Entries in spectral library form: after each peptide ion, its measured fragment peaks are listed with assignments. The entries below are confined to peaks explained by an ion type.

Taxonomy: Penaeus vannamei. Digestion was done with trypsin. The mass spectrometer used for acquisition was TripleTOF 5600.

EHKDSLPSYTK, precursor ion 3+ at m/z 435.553
129.1030 / 149 (y1-H2O)
147.1130 / 141 (y1)
249.0979 / 531 (b2-H2O)
267.1127 / 279 (b2)
348.1553 / 252 (int. PSY)
377.1904 / 164 (b3-H2O)
411.2265 / 424 (y3)
449.2070 / 359 (int. PSYT)
480.2469 / 145 (y4-H2O)
492.2195 / 288 (b4-H2O)
498.2598 / 1092 (y4)
510.2322 / 285 (b4)
577.3062 / 315 (y5-H2O)
579.2493 / 475 (b5-H2O)
595.3126 / 10000 (y5)
692.3433 / 1365 (b6-H2O)
710.3454 / 317 (b6)
1038.5452 / 187 (y9)
1304.6489 / 4581 (parent)
Reliability: confident, 99%

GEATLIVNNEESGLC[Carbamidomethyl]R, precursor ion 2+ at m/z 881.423
175.1207 / 2060 (y1)
187.0724 / 5000 (b2)
258.1050 / 3529 (b3)
318.1177 / 2647 (y2-NH3)
335.1537 / 2590 (y2)
341.1471 / 8243 (b4-H2O)
359.1560 / 2942 (b4)
454.2237 / 9706 (b5-H2O)
472.2356 / 4706 (b5)
505.2556 / 3836 (y4)
585.3269 / 3529 (b6)
592.2819 / 7357 (y5)
721.3166 / 3823 (y6)
850.3615 / 3235 (y7)
947.3951 / 2942 (y8-NH3)
964.4141 / 5884 (y8)
1061.4315 / 2653 (y9-NH3)
1078.4579 / 10000 (y9)
1160.5181 / 4305 (y10-NH3)
1177.5319 / 5590 (y10)
1290.5995 / 7058 (y11)
1403.6829 / 4706 (y12)
Reliability: confident, 99%